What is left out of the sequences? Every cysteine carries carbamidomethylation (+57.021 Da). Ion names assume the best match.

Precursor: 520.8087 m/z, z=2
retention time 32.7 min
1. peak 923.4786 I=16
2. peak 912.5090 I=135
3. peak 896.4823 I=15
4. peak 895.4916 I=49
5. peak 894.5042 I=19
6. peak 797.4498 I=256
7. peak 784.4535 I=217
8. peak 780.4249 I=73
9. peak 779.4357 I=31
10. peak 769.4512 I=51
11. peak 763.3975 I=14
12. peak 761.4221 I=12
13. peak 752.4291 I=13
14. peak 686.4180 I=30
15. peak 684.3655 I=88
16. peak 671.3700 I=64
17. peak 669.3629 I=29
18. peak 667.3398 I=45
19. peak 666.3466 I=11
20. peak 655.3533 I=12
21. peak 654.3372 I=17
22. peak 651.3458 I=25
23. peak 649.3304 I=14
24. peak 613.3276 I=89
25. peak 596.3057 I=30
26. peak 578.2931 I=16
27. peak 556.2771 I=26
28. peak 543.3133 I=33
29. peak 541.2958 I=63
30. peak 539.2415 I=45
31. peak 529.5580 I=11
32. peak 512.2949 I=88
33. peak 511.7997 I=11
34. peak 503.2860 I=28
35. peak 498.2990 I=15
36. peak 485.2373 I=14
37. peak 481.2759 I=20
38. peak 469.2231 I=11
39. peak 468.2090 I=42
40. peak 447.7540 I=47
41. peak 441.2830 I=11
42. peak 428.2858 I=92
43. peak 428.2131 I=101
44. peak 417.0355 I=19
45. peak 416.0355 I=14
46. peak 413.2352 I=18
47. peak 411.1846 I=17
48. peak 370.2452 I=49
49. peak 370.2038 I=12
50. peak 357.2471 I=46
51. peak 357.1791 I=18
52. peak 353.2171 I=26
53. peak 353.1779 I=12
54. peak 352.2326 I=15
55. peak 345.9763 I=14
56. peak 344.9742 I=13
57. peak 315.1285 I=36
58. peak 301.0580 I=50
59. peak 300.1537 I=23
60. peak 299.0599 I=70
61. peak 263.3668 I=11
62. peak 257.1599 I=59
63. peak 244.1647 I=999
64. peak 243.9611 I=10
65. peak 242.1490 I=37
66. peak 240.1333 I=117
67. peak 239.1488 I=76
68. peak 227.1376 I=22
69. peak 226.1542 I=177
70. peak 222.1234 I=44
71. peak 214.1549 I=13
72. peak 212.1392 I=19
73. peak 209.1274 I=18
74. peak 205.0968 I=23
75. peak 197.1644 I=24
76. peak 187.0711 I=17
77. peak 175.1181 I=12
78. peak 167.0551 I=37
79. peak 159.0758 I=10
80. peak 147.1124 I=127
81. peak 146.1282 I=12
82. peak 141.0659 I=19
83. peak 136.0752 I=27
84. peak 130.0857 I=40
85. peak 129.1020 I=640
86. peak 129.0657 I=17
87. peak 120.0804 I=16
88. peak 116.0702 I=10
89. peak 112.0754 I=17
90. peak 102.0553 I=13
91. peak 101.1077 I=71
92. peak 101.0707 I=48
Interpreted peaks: 147.1124 y1, 244.1647 y2, 357.2471 y3, 428.2858 y4, 543.3133 y5, 671.3700 y6, 784.4535 y7, 912.5090 y8, 257.1599 b2, 370.2452 b3, 498.2990 b4, 613.3276 b5, 684.3655 b6, 797.4498 b7, 894.5042 b8, 447.7540 b8++, 129.1020 y1-H2O, 130.0857 y1-NH3, 226.1542 y2-H2O, 227.1376 y2-NH3, 654.3372 y6-NH3, 895.4916 y8-NH3, 239.1488 b2-H2O, 240.1333 b2-NH3, 352.2326 b3-H2O, 353.2171 b3-NH3, 481.2759 b4-NH3, 596.3057 b5-NH3, 667.3398 b6-NH3, 779.4357 b7-H2O, 780.4249 b7-NH3, 101.1077 a1, 769.4512 a7, 511.7997 precursor-H2O++, 512.2949 precursor-NH3++, 159.0758 int(DA-CO), 187.0711 int(DA), 214.1549 int(QL-CO), 242.1490 int(QL), 300.1537 int(DAL), 315.1285 int(QDA), 428.2131 int(LQDA), 485.2373 int(QLQD), 101.0707 imm. Q
Peptide: KQLQDALPK
Match confidence: confident, 99%
Other candidates: none
Modifications: none | Chemical formula: C46H81N13O14 | Calculated mass: 1039.6026 Da | Precursor mass error: +0.2 ppm | Intensity explained: 80% | Bonds covered: 8 of 8 | Observed mass: 1039.603 Da | Order not shown by the fragments: none

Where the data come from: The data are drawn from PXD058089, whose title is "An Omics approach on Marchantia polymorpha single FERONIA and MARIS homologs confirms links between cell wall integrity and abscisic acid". Organism(s): Marchantia polymorpha. Experimental condition: run type: fraction series; material: thallus with rhizoids; pooled conditions: Tak-1, Tak-2, Mpfer-1, Mpmri-1; extract: strong cation exchange fractionation; fraction: SCX fraction 7. Digestion was done with trypsin. Mass spectrometer: Q Exactive Plus. Fragmentation method: HCD.